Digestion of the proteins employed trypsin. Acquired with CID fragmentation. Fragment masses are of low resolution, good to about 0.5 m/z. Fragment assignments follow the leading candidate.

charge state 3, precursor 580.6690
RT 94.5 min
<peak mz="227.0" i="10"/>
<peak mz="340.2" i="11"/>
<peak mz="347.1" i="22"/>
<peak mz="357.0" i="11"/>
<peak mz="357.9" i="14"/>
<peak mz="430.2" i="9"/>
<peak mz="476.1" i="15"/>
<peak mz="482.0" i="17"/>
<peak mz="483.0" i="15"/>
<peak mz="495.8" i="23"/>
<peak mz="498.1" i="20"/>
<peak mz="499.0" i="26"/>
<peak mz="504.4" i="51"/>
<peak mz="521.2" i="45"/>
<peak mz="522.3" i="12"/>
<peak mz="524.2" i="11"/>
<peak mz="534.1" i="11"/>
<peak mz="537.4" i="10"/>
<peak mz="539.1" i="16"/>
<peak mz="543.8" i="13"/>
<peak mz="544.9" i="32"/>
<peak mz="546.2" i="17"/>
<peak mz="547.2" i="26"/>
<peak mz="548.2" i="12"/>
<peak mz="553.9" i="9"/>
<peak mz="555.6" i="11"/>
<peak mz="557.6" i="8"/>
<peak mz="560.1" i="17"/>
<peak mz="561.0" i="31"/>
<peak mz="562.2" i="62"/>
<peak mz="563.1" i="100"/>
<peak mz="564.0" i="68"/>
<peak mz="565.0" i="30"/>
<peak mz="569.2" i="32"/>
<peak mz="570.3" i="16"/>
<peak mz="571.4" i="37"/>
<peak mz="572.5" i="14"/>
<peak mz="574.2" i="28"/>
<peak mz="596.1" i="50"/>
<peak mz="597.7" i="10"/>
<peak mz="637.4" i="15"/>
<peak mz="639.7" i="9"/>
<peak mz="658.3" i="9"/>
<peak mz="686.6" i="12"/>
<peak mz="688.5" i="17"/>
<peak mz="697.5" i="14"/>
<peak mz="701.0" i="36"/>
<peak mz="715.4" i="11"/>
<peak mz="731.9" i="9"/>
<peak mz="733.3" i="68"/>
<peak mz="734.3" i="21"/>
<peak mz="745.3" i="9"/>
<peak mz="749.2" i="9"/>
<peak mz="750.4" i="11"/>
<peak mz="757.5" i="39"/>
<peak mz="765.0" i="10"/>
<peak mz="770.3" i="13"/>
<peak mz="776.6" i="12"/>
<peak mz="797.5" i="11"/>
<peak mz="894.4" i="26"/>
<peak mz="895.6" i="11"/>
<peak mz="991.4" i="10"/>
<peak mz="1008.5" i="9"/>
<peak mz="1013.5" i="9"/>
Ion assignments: 347.1 y3 +AEK, 547.2 y5 +SL, 733.3 y6 +W, 495.8 y9(2+) +SGL, 701.0 y13(2+), 757.5 y14(2+) +L, 227.0 b2 +IL, 340.2 b3 +L, 637.4 b6 +PEA, 750.4 b7 +L, 894.4 b9 +SG, 504.4 b10(2+) +L, 697.5 b13(2+) +WSL, 797.5 b15(2+) +AE, 548.2 y5+i, 734.3 y6+i, 895.6 b9+i
Interpretation: ILLPEALSGLWSLAEK - 99%
Calculated mass: 1738.9869 Da
Error: -1.0 ppm
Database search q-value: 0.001
Specificity: one end was not made by the enzyme
Order not fixed by the main ion series: P4-A6, S8-G9, S12-L13, A14-E15